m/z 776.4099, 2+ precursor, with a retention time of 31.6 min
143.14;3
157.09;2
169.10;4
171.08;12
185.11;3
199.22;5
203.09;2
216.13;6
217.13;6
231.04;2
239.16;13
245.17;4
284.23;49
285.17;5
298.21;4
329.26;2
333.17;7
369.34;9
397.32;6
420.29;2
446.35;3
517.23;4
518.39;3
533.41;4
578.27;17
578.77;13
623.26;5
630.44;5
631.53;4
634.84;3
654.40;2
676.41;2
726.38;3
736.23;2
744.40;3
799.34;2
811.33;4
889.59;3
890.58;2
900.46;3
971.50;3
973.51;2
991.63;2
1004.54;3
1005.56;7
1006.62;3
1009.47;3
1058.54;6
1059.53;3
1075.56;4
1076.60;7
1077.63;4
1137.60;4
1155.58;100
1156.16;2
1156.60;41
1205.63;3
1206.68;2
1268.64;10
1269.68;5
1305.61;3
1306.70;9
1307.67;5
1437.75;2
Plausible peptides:
  VAIIPSC(cam)YDLSSVK: very strong
Modifications: carbamidomethylation on C7
Calculated monoisotopic mass: 1550.8014 Da
Share of listed intensity explained: 56%
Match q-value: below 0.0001
Observed mass: 1550.805 Da
Ions assigned: [(333.17, "y3"), (420.29, "y4"), (533.41, "y5"), (971.50, "y8"), (1058.54, "y9"), (1155.58, "y10"), (578.27, "y10^2"), (1268.64, "y11"), (634.84, "y11^2"), (171.08, "b2"), (284.23, "b3"), (397.32, "b4"), (1306.70, "b12"), (630.44, "y6-H2O"), (1137.60, "y10-H2O"), (143.14, "a2"), (369.34, "a4"), (1059.53, "y9 isotope"), (1269.68, "y11 isotope"), (1307.67, "b12 isotope")]

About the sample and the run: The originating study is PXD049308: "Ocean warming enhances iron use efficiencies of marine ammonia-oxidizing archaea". Taxonomy: Nitrosopumilus maritimus SCM1. Conditions of this sample: strain: SCM1; material: whole cells; medium: trace metal clean medium with 1 mM ammonia. Digestion was done with trypsin. The experiment used Orbitrap Fusion as its mass spectrometer. Fragment m/z values are accurate only to about 0.5.